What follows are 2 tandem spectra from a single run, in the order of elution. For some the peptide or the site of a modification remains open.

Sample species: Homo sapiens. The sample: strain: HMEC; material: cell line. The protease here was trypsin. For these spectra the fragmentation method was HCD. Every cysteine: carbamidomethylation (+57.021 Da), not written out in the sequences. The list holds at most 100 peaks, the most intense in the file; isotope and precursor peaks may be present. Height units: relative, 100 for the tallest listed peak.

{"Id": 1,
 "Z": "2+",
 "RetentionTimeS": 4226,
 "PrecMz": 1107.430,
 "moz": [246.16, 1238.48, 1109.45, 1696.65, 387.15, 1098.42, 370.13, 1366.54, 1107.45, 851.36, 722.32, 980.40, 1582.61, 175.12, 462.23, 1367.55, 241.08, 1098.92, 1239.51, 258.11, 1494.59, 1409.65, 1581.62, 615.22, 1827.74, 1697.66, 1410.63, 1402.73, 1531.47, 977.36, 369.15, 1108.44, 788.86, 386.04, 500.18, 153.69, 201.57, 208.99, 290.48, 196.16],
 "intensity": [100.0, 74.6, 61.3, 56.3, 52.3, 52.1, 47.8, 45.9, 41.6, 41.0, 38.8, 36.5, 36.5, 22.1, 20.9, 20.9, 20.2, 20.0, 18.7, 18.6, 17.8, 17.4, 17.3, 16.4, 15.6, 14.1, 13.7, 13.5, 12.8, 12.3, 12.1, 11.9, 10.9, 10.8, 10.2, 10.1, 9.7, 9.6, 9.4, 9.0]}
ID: QEEMN[Deamidated]SQQEEEEMETDAR
Est. probability: 80%
Close rivals: QEEMNSQ[Deamidated]QEEEEMETDAR, 15%
Too few site-determining ions to place the modification firmly.
Source protein: Splicing factor 3B subunit 2 (SF3B2, Q13435) | Organism: Homo sapiens
Annotated peaks under the best match: 175.12 (y1) | 246.16 (y2) | 462.23 (y4) | 722.32 (y6) | 851.36 (y7) | 980.40 (y8) | 1109.45 (y9) | 1238.48 (y10) | 1366.54 (y11) | 1494.59 (y12) | 1581.62 (y13) | 1696.65 (y14) | 1827.74 (y15) | 258.11 (b2) | 387.15 (b3) | 241.08 (b2-NH3) | 369.15 (b3-H2O) | 370.13 (b3-NH3) | 500.18 (b4-H2O) | 615.22 (b5-H2O) | 1098.42 (precursor-H2O 2+) | 1098.92 (precursor-H2O 2+ 13C) | 1697.66 (y14 13C)

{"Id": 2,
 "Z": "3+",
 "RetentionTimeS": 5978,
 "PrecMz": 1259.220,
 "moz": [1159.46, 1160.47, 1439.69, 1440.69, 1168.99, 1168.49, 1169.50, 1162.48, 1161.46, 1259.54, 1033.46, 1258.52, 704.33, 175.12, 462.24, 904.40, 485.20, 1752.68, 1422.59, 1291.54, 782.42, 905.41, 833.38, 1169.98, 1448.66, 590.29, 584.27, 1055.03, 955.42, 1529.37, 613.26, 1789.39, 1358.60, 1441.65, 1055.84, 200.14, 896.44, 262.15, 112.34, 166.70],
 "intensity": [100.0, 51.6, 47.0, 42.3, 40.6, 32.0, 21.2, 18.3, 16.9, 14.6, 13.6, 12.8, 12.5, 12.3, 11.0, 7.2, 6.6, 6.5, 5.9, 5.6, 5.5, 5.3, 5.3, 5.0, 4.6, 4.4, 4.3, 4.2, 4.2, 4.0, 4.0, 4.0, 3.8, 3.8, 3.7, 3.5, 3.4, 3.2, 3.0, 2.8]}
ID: AKQEPEVNGGSGDAVPSGNEVSENMEEEAENQAESR isolated at M+1
Est. probability: 90%
Monoisotopic mass: 3773.6195 Da | Source protein: Nuclear autoantigenic sperm protein (NASP, P49321) | Organism: Homo sapiens | Order not shown by the fragments: A1-K2, Q3-V7, G9-V15, P16-V21, S22-N24, A33-E34
Annotated peaks: 175.12 (y1) | 262.15 (y2) | 462.24 (y4) | 590.29 (y5) | 704.33 (y6) | 833.38 (y7) | 904.40 (y8) | 1033.46 (y9) | 1162.48 (y10) | 1291.54 (y11) | 1422.59 (y12) | 1752.68 (y15) | 1168.49 (y21 2+) | 200.14 (b2) | 782.42 (b7) | 896.44 (b8) | 1439.69 (b15) | 1159.46 (y21-H2O 2+) | 485.20 (internal PSGNE) | 584.27 (internal PSGNEV) | 905.41 (y8 13C) | 1168.99 (y21 2+ 13C) | 1169.50 (y21 2+ 13C2) | 1440.69 (b15 13C)